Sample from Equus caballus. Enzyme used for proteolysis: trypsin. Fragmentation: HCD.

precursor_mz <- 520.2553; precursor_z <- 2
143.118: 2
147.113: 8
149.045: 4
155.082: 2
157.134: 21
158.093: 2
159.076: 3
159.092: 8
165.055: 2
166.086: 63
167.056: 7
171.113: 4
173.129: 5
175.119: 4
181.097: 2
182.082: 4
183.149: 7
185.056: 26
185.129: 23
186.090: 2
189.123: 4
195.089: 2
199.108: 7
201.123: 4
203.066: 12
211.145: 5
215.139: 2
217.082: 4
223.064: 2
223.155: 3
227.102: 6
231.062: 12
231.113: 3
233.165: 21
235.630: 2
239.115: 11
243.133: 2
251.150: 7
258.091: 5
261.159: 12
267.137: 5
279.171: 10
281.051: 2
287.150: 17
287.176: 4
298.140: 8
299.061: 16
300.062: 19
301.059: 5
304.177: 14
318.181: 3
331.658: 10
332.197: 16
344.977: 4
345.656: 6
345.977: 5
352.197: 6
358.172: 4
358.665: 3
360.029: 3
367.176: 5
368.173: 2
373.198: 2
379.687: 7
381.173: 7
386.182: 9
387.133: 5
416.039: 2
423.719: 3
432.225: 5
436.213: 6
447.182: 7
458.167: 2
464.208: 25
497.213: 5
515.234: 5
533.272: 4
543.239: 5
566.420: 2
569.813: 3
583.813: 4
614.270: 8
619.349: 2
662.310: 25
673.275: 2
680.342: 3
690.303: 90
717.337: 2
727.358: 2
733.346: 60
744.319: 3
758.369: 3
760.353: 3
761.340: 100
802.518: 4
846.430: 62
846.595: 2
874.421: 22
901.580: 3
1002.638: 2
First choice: FRC(+57.02)PEALF - 70%; or FRC(+57.02)PEAIF - 25%
Leucine and isoleucine cannot be told apart here.
Fragment annotation (best match): {"761.340": "b6", "690.303": "b5", "166.086": "y1", "846.430": "a7", "733.346": "a6", "662.310": "a5", "464.208": "b3", "874.421": "b7", "287.150": "b2-NH3", "332.197": "y3-H2O", "304.177": "b2", "261.159": "y2-H2O", "279.171": "y2", "298.140": "internal-PEA", "447.182": "b3-NH3", "381.173": "b6^2", "345.656": "b5^2", "436.213": "a3", "387.133": "internal-C(+57.02)PE", "543.239": "internal-RC(+57.02)PE", "744.319": "b6-NH3", "673.275": "b5-NH3", "458.167": "internal-C(+57.02)PEA"}